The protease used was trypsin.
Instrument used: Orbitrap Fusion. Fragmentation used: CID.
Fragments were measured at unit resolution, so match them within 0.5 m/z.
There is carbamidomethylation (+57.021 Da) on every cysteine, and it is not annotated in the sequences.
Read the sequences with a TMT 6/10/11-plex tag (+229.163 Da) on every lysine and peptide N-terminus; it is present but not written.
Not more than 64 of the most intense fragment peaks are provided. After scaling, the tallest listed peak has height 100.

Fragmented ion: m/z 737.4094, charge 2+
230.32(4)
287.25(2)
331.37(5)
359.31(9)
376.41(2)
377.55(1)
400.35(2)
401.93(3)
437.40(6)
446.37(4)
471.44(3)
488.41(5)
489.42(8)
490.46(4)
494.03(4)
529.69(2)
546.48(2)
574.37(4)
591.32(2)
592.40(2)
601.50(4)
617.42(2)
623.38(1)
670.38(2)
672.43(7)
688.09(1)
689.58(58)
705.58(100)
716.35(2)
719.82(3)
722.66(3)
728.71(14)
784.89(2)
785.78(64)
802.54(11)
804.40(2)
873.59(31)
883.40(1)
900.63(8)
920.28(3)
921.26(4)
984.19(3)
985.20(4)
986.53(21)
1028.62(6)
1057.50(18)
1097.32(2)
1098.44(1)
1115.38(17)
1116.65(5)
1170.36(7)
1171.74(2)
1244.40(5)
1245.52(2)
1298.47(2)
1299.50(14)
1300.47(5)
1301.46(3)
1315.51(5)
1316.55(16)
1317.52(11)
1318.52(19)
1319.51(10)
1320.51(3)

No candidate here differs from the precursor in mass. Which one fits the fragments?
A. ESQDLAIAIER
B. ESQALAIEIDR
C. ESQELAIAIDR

A - ESQDLAIAIER. b and y ions matched: 17 for A, 8 for B and 7 for C.

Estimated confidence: 99%
Explained peaks: 331.37 (a1), 359.31 (b1), 400.35 (y3-17), 446.37 (b2), 471.44 (y4-17), 488.41 (y4), 574.37 (b3), 601.50 (y5), 689.58 (b4), 728.71 (precursor-18^2+), 785.78 (y7), 802.54 (b5), 873.59 (b6), 900.63 (y8), 986.53 (b7), 1028.62 (y9), 1057.50 (b8), 1115.38 (y10), 1299.50 (b10), 1300.47 (b10 isotope)